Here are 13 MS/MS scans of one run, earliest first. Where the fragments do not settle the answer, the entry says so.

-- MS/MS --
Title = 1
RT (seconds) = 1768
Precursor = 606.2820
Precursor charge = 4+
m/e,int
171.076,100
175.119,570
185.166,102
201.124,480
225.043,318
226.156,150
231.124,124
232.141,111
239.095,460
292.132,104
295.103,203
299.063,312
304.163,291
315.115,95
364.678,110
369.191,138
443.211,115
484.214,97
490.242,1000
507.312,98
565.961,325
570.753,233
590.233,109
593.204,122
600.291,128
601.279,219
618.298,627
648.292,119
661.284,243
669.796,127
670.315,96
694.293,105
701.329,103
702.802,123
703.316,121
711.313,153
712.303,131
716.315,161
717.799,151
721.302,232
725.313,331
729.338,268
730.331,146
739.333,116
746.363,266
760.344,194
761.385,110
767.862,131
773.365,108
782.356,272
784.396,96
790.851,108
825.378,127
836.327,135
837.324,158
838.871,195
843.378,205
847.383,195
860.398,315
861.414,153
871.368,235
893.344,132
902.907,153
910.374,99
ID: KPGC(cam)YDN(deam)GKHYQINQQWER
P(correct): 98%
Next best: n/a
Explained peaks: 175.119 = y1; 226.156 = b2; 292.132 = internal YQ; 304.163 = y2; 315.115 = internal PGC(cam); 364.678 = y5-H2O++; 443.211 = b4; 490.242 = y3; 570.753 = b10-H2O++; 593.204 = internal PGC(cam)YD; 600.291 = y4-H2O; 601.279 = y4-NH3; 618.298 = y4; 661.284 = b11++; 701.329 = y10++; 716.315 = b12-H2O++; 721.302 = b6; 725.313 = b12++; 729.338 = y5-NH3; 746.363 = y5; 836.327 = b7; 838.871 = b14++; 843.378 = y6-NH3; 860.398 = y6; 893.344 = b8; 902.907 = b15++

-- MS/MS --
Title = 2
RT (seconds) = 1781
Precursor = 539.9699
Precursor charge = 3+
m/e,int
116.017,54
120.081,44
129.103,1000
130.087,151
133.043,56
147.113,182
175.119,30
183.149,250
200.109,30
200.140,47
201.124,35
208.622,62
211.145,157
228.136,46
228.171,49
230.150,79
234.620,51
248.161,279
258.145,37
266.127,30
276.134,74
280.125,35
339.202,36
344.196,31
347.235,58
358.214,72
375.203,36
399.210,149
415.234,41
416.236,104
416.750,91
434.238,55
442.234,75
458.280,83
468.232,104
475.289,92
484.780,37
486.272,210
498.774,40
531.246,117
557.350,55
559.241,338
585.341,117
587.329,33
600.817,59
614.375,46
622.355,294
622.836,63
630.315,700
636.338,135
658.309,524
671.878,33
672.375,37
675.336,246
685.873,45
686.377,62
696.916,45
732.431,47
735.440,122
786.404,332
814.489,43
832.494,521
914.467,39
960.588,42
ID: (cam)-RGQC(cam)VKPLFGAVTK
P(correct): 70%
Next best: n/a
Explained peaks: 120.081 = imm(F); 129.103 = y1-H2O; 130.087 = y1-NH3; 133.043 = imm(C(cam)); 147.113 = y1; 183.149 = internal PL-CO; 200.109 = b3++; 201.124 = y4-NH3++; 211.145 = internal PL; 228.136 = internal GAV; 228.171 = internal VK; 230.150 = y2-H2O; 248.161 = y2; 276.134 = internal FGA; 280.125 = b4++; 358.214 = internal PLF; 375.203 = internal FGAV; 399.210 = b3; 415.234 = internal PLFG; 416.750 = y8++; 442.234 = b7++; 475.289 = y5; 486.272 = internal PLFGA; 498.774 = b8++; 531.246 = a4; 559.241 = b4; 585.341 = internal PLFGAV; 600.817 = b10++; 622.355 = y6; 630.315 = a5; 636.338 = b11++; 658.309 = b5; 685.873 = b12++; 686.377 = b12++ isotope; 735.440 = y7; 786.404 = b6; 814.489 = y8-H2O; 832.494 = y8; 960.588 = y9

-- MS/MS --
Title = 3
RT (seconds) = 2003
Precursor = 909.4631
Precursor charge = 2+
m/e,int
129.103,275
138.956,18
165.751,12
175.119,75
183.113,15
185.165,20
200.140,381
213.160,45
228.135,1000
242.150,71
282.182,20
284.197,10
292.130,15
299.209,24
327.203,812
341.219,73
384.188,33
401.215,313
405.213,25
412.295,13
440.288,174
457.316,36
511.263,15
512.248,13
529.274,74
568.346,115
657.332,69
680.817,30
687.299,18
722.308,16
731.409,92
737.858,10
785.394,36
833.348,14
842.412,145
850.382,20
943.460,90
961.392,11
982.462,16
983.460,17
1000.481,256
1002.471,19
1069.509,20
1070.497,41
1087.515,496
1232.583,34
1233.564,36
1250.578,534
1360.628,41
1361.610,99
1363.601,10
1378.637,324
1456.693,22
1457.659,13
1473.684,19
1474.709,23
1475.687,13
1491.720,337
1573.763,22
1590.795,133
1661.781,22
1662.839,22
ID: (cam)-VAVLQYSGTGQQQPER
P(correct): 70%
Next best: n/a
Explained peaks: 129.103 = a1; 175.119 = y1; 185.165 = internal VL-CO; 200.140 = a2; 213.160 = internal VL; 228.135 = b2; 242.150 = internal LQ; 284.197 = internal AVL; 292.130 = internal QY; 299.209 = a3; 327.203 = b3; 341.219 = internal VLQ; 384.188 = y3-NH3; 401.215 = y3; 405.213 = internal LQY; 412.295 = a4; 440.288 = b4; 511.263 = y4-H2O; 512.248 = y4-NH3; 529.274 = y4; 568.346 = b5; 657.332 = y5; 680.817 = y12-H2O++; 731.409 = b6; 785.394 = y6; 842.412 = y7; 943.460 = y8; 982.462 = y9-H2O; 983.460 = y9-NH3; 1000.481 = y9; 1069.509 = y10-H2O; 1070.497 = y10-NH3; 1087.515 = y10; 1250.578 = y11; 1360.628 = y12-H2O; 1361.610 = y12-NH3; 1378.637 = y12; 1491.720 = y13; 1573.763 = y14-NH3; 1590.795 = y14

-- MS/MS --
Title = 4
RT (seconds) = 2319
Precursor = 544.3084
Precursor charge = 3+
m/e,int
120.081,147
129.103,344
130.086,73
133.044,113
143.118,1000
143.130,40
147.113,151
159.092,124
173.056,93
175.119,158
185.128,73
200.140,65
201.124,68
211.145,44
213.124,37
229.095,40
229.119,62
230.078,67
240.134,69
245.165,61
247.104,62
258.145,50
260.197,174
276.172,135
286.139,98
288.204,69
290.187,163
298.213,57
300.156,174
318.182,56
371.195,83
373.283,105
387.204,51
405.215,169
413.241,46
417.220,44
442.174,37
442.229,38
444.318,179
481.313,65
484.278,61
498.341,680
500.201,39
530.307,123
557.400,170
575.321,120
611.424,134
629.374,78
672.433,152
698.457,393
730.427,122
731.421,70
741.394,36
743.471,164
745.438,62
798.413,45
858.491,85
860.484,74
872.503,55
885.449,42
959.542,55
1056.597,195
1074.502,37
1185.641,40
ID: (cam)-LFKEPSEADIALLK
P(correct): 70%
Next best: n/a
Explained peaks: 120.081 = imm(F); 129.103 = y1-H2O; 130.086 = y1-NH3; 143.118 = a1; 147.113 = y1; 185.128 = internal IA; 201.124 = internal DI-CO; 229.119 = internal DI; 240.134 = internal KE-H2O; 258.145 = internal KE; 260.197 = y2; 276.172 = internal FK; 290.187 = a2; 298.213 = internal IAL; 300.156 = internal ADI; 318.182 = b2; 371.195 = internal ADIA; 373.283 = y3; 387.204 = internal FKE-H2O; 405.215 = internal FKE; 413.241 = internal DIAL; 442.229 = internal KEPS; 444.318 = y4; 500.201 = internal PSEAD; 557.400 = y5; 575.321 = b4; 672.433 = y6; 741.394 = b6-H2O; 743.471 = y7; 872.503 = y8; 959.542 = y9; 1056.597 = y10; 1074.502 = b9; 1185.641 = y11

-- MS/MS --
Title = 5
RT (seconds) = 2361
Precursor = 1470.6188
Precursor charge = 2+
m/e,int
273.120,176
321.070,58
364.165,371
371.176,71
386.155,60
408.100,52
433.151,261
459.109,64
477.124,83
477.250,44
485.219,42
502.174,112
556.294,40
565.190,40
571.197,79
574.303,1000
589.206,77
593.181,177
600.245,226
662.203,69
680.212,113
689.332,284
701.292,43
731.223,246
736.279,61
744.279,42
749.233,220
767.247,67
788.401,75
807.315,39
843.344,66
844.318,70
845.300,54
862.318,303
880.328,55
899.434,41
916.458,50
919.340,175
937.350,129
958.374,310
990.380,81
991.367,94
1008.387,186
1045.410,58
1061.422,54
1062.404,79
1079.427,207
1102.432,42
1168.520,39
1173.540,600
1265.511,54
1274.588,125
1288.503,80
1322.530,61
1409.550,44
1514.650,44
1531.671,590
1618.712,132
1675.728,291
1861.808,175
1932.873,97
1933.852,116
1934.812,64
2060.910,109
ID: (cam)-SQC(cam)C(cam)SSLGAAWGSPC(cam)TPC(cam)QVDPIC(cam)GK
P(correct): 75%
Next best: n/a
Explained peaks: 273.120 = b2; 321.070 = internal C(cam)C(cam); 364.165 = y3; 371.176 = internal PIC(cam); 408.100 = internal C(cam)C(cam)S; 433.151 = b3; 477.250 = y4; 485.219 = internal PC(cam)QV; 565.190 = a4; 574.303 = y5; 593.181 = b4; 600.245 = internal PC(cam)QVD; 662.203 = b5-H2O; 680.212 = b5; 689.332 = y6; 744.279 = internal PC(cam)TPC(cam)Q; 749.233 = b6-H2O; 767.247 = b6; 788.401 = y7; 862.318 = b7-H2O; 880.328 = b7; 899.434 = y8-NH3; 916.458 = y8; 919.340 = b8-H2O; 937.350 = b8; 990.380 = b9-H2O; 991.367 = b9-NH3; 1008.387 = b9; 1061.422 = b10-H2O; 1062.404 = b10-NH3; 1079.427 = b10; 1173.540 = y10; 1265.511 = b11; 1274.588 = y11; 1322.530 = b12; 1409.550 = b13; 1514.650 = y13-NH3; 1531.671 = y13; 1618.712 = y14; 1675.728 = y15; 1861.808 = y16; 2060.910 = y19

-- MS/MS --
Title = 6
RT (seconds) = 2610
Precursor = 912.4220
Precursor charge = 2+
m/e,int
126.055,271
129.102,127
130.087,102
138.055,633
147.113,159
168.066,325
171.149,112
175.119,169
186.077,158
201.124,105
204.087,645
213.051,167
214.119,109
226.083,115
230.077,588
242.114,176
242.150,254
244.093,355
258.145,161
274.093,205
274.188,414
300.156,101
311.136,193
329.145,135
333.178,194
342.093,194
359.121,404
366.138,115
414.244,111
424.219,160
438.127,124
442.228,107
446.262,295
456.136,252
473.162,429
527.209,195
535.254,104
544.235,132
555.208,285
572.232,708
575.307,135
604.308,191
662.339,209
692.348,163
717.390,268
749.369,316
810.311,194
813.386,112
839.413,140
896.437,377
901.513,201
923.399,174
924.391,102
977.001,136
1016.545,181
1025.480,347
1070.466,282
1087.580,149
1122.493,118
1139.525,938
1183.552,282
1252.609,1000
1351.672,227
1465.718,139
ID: DNENVINEFSSELE(cam)K
P(correct): 85%
Next best: n/a
Explained peaks: 129.102 = y1-H2O; 130.087 = y1-NH3; 147.113 = y1; 213.051 = b2-NH3; 214.119 = internal NV; 226.083 = internal NE-H2O; 230.077 = b2; 244.093 = internal NE; 300.156 = internal LE(cam); 333.178 = y2; 342.093 = b3-NH3; 359.121 = b3; 446.262 = y3; 456.136 = b4-NH3; 473.162 = b4; 544.235 = a5; 555.208 = b5-NH3; 572.232 = b5; 575.307 = y4; 662.339 = y5; 749.369 = y6; 896.437 = y7; 1025.480 = y8; 1122.493 = y9-NH3; 1139.525 = y9; 1252.609 = y10; 1351.672 = y11; 1465.718 = y12

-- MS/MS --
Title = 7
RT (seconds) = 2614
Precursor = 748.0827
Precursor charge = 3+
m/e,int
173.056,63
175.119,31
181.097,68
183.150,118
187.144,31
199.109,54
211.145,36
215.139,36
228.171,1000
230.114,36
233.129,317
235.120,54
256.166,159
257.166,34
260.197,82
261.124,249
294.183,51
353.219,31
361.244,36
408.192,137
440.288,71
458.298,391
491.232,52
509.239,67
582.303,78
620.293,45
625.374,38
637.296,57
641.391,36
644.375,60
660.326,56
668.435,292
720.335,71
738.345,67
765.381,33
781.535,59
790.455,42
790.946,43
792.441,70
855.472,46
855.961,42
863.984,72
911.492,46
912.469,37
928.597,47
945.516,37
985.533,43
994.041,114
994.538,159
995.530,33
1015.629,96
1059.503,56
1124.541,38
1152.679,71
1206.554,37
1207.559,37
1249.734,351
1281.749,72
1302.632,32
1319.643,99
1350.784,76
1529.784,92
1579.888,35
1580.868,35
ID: (cam)-VVPYFTQTPHSFLPLPTIK
P(correct): 70%
Next best: n/a
Explained peaks: 181.097 = internal TP-H2O; 183.150 = internal LP-CO; 187.144 = internal TI-CO; 199.109 = internal TP; 211.145 = internal LP; 215.139 = internal TI; 228.171 = a2; 230.114 = internal TQ; 233.129 = internal PY-CO; 235.120 = internal PH; 256.166 = b2; 260.197 = y2; 261.124 = internal PY; 353.219 = b3; 361.244 = y3; 408.192 = internal PYF; 440.288 = y4-H2O; 458.298 = y4; 509.239 = internal PYFT; 582.303 = internal PHSFL; 625.374 = y11++; 637.296 = internal PYFTQ; 668.435 = y6; 738.345 = internal PYFTQT; 790.455 = y14++; 855.472 = y15-NH3++; 863.984 = y15++; 928.597 = y8; 945.516 = y16++; 985.533 = y17-NH3++; 994.041 = y17++; 994.538 = y17++ isotope; 1015.629 = y9; 1152.679 = y10; 1249.734 = y11; 1350.784 = y12; 1579.888 = y14

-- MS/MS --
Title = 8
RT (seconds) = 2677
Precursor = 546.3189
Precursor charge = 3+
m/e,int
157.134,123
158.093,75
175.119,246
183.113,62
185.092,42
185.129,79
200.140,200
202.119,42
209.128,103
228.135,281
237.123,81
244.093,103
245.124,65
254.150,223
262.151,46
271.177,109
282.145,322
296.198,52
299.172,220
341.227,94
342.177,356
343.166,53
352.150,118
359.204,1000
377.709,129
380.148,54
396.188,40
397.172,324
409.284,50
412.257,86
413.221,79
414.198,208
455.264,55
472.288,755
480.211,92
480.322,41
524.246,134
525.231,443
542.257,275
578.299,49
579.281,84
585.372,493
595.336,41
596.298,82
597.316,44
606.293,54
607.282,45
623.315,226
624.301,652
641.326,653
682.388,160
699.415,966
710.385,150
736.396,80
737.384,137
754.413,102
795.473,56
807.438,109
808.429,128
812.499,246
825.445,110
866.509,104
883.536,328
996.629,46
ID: (cam)-QLDQVIAINLLPSR
P(correct): 35%
Next best: n/a
Explained peaks: 157.134 = internal IA-CO; 158.093 = a1; 175.119 = y1; 185.092 = internal PS; 185.129 = internal IA; 228.135 = y4-NH3++; 244.093 = internal DQ; 245.124 = y2-NH3; 262.151 = y2; 271.177 = a2; 282.145 = b2-NH3; 299.172 = b2; 342.177 = y3-NH3; 359.204 = y3; 396.188 = b3-H2O; 397.172 = b3-NH3; 412.257 = internal QVIA; 414.198 = b3; 455.264 = y4-NH3; 472.288 = y4; 524.246 = b4-H2O; 525.231 = b4-NH3; 542.257 = b4; 585.372 = y5; 623.315 = b5-H2O; 624.301 = b5-NH3; 641.326 = b5; 682.388 = y6-NH3; 699.415 = y6; 736.396 = b6-H2O; 737.384 = b6-NH3; 754.413 = b6; 795.473 = y7-NH3; 807.438 = b7-H2O; 812.499 = y7; 825.445 = b7; 866.509 = y8-NH3; 883.536 = y8; 996.629 = y9

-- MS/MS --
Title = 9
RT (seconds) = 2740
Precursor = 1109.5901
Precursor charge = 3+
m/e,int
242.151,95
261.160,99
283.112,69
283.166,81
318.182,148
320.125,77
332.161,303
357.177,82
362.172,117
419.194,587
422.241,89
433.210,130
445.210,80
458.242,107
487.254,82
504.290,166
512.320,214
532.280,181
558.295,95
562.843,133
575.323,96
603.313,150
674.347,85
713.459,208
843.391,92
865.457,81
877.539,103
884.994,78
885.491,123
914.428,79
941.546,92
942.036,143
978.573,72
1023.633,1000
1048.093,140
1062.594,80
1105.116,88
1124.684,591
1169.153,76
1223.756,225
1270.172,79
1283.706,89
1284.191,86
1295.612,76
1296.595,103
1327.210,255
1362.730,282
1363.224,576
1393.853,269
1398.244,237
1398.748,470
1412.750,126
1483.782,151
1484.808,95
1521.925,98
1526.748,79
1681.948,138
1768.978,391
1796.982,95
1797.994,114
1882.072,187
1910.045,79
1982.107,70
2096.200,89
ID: DVFGLAASS(fo)DQLNVISC(cam)QGLVTPGRPGISLVK
P(correct): 70%
Next best: DVFGLAAS(fo)SDQLNVISC(cam)QGLVTPGRPGISLVK (15%)
These differ only in where the modification sits.
Explained peaks for the first candidate: 242.151 = internal QL; 318.182 = internal FGL; 357.177 = internal DQL; 362.172 = b3; 419.194 = b4; 512.320 = y10++; 532.280 = b5; 562.843 = y11++; 575.323 = a6; 603.313 = b6; 674.347 = b7; 713.459 = y7; 884.994 = y17++; 885.491 = y17++ isotope; 941.546 = y18++; 1023.633 = y10; 1048.093 = y20++; 1124.684 = y11; 1223.756 = y12; 1283.706 = y24++; 1327.210 = y25++; 1362.730 = y26++; 1363.224 = y26++ isotope; 1393.853 = y14; 1398.244 = y27++; 1398.748 = y27++ isotope; 1521.925 = y15; 1681.948 = y16; 1768.978 = y17; 1882.072 = y18

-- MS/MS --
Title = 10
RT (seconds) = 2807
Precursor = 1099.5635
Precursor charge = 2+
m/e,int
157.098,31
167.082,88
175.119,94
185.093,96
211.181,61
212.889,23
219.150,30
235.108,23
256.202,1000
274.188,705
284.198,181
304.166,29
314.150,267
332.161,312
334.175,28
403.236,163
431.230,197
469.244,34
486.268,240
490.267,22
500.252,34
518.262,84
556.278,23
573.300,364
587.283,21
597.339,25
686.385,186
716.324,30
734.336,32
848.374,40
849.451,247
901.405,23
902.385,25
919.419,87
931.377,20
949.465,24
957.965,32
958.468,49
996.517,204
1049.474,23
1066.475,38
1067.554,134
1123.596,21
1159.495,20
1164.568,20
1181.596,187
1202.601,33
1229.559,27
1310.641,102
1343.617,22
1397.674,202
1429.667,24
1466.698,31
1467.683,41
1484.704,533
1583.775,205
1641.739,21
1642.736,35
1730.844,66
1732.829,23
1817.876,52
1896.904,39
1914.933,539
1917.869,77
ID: (cam)-LLPSFVSSENAFYLSPDVR
P(correct): 55%
Next best: n/a
Explained peaks: 157.098 = internal PS-CO; 167.082 = internal PS-H2O; 175.119 = y1; 185.093 = internal PS; 235.108 = internal SF; 256.202 = a2; 274.188 = y2; 284.198 = b2; 314.150 = internal PSF-H2O; 332.161 = internal PSF; 334.175 = internal SFV; 431.230 = internal PSFV; 469.244 = y4-NH3; 486.268 = y4; 518.262 = internal PSFVS; 556.278 = y5-NH3; 573.300 = y5; 597.339 = b5-H2O; 686.385 = y6; 734.336 = y13-NH3++; 849.451 = y7; 957.965 = y17++; 958.468 = y17++ isotope; 996.517 = y8; 1067.554 = y9; 1164.568 = y10-NH3; 1181.596 = y10; 1202.601 = b11; 1310.641 = y11; 1397.674 = y12; 1466.698 = y13-H2O; 1467.683 = y13-NH3; 1484.704 = y13; 1583.775 = y14; 1730.844 = y15; 1817.876 = y16; 1896.904 = y17-H2O; 1914.933 = y17

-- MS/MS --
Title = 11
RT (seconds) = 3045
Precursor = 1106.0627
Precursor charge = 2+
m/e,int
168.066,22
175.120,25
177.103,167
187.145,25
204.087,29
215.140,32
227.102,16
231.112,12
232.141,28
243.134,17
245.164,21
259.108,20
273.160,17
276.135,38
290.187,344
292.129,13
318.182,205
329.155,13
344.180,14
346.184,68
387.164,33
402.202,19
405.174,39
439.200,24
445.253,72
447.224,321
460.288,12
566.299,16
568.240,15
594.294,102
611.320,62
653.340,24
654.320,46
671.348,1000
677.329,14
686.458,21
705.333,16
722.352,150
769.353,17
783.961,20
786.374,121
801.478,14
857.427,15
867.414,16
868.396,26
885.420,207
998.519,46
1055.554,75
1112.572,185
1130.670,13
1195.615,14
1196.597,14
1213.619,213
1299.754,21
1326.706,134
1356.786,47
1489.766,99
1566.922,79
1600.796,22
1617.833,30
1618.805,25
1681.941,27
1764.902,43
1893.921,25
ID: (cam)-FLEFQYLTGGLVDPEVNGR
P(correct): 70%
Next best: n/a
Explained peaks: 175.120 = y1; 177.103 = a1; 187.145 = internal LT-CO; 215.140 = internal LT; 227.102 = internal PE; 232.141 = y2; 243.134 = internal LE; 276.135 = internal FQ; 290.187 = a2; 292.129 = internal QY; 318.182 = b2; 329.155 = y3-NH3; 346.184 = y3; 439.200 = internal FQY; 445.253 = y4; 447.224 = b3; 566.299 = a4; 568.240 = internal EFQY; 594.294 = b4; 653.340 = y6-H2O; 654.320 = y6-NH3; 671.348 = y6; 722.352 = b5; 769.353 = y7-NH3; 786.374 = y7; 857.427 = a6; 868.396 = b6-NH3; 885.420 = b6; 1055.554 = y10; 1112.572 = y11; 1195.615 = y12-H2O; 1196.597 = y12-NH3; 1213.619 = y12; 1326.706 = y13; 1489.766 = y14; 1600.796 = y15-NH3; 1617.833 = y15; 1764.902 = y16

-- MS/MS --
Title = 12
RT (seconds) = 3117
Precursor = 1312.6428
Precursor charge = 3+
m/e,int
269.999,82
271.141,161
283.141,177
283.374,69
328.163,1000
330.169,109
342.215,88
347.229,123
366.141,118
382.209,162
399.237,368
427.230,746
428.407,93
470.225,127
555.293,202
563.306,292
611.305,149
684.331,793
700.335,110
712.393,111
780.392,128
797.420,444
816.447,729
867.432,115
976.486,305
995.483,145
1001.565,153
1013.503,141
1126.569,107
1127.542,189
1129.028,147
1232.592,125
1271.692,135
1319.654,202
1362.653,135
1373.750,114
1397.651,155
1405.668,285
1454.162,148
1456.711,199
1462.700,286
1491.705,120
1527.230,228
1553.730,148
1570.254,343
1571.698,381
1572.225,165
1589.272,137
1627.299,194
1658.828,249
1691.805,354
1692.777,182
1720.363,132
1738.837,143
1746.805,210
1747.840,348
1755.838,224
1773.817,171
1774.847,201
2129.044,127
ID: (cam)-VGNVQELSELSEQVLETLHDAMHETLC(cam)PGVTDISK
P(correct): 40%
Next best: n/a
Explained peaks: 271.141 = internal GNV; 328.163 = b3; 330.169 = internal ELS; 347.229 = y3; 399.237 = a4; 427.230 = b4; 470.225 = internal PGVTD; 555.293 = b5; 563.306 = y5; 684.331 = b6; 780.392 = b7-NH3; 797.420 = b7; 816.447 = y8; 867.432 = b8-NH3; 976.486 = y9; 995.483 = b9-H2O; 1013.503 = b9; 1126.569 = b10; 1127.542 = y20++; 1319.654 = y12; 1405.668 = y25++; 1456.711 = y13; 1570.254 = y28++; 1746.805 = y31-NH3++; 1755.838 = y16-H2O; 1773.817 = y16

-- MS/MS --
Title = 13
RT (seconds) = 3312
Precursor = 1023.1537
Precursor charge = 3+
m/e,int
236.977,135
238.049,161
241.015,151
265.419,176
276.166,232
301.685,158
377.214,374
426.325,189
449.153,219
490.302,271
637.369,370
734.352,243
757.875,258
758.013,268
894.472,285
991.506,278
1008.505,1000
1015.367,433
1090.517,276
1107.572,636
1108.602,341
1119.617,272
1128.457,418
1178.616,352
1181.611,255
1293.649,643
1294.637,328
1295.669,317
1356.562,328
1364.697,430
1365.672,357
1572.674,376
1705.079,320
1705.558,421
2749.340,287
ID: VPSSSY(ph)GAGELLDFSLADAVNQEFLTTR
P(correct): 45%
Next best: VPSS(ph)SYGAGELLDFSLADAVNQEFLTTR (15%); VPSSS(ph)YGAGELLDFSLADAVNQEFLTTR (15%); VPS(ph)SSYGAGELLDFSLADAVNQEFLTTR (10%)
These differ only in where the modification sits.
Explained peaks for the first candidate: 276.166 = y2; 377.214 = y3; 490.302 = y4; 637.369 = y5; 894.472 = y7; 1008.505 = y8; 1015.367 = b10; 1107.572 = y9; 1128.457 = b11; 1178.616 = y10; 1293.649 = y11; 1356.562 = b13; 1364.697 = y12; 1572.674 = b15-H2O

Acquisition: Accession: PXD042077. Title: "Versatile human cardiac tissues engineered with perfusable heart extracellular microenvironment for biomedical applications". Source organism: Sus scrofa domesticus. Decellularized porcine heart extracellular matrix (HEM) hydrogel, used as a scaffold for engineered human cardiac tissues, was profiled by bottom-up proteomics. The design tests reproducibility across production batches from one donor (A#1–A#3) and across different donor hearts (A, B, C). Conditions of this sample: material: decellularized heart extracellular matrix hydrogel. Proteolytic enzyme: trypsin. Which instrument and fragmentation? Q Exactive HF and HCD.